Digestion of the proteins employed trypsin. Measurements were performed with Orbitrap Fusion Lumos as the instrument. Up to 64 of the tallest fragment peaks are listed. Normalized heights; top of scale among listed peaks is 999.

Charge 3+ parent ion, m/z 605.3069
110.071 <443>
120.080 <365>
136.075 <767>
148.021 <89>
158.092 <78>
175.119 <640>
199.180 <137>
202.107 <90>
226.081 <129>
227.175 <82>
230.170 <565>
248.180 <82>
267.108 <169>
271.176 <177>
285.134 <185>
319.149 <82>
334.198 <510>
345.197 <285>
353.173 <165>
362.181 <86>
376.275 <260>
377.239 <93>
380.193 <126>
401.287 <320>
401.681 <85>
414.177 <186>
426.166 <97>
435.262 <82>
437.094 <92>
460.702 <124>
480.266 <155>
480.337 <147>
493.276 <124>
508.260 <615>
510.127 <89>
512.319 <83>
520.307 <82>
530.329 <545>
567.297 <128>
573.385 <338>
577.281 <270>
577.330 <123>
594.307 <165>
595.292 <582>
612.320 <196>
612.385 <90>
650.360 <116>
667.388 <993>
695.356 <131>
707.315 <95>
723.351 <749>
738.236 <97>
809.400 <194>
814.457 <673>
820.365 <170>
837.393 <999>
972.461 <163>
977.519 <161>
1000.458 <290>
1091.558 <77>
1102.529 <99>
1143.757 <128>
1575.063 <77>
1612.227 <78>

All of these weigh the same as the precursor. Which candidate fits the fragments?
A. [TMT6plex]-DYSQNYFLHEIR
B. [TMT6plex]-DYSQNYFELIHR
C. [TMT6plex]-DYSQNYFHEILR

Candidate C. Matched ions (b and y): 12 for A, 12 for B and 15 for C.

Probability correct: 0.99
Ions assigned:
110.07 → Imm-H
120.08 → Imm-F
136.08 → Imm-Y
158.09 → y(1)-NH3
175.12 → y(1)
199.18 → int(IL-CO)
227.18 → int(IL)
230.17 → intact tag
267.11 → int(HE)
271.18 → y(2)-NH3
285.13 → int(FH)
334.20 → y(5)++
345.20 → b(1)
362.18 → int(HEI-H2O)
380.19 → int(HEI)
401.29 → y(3)
414.18 → int(FHE)
480.27 → a(2)
493.28 → int(HEIL)
508.26 → b(2)
512.32 → y(4)-H2O
530.33 → y(4)
567.30 → a(3)
577.28 → b(3)-H2O
595.29 → b(3)
650.36 → y(5)-NH3
667.39 → y(5)
695.36 → a(4)
707.32 → b(9)++
723.35 → b(4)
809.40 → a(5)
814.46 → y(6)
820.37 → b(5)-NH3
837.39 → b(5)
972.46 → a(6)
977.52 → y(7)
1000.46 → b(6)
1091.56 → y(8)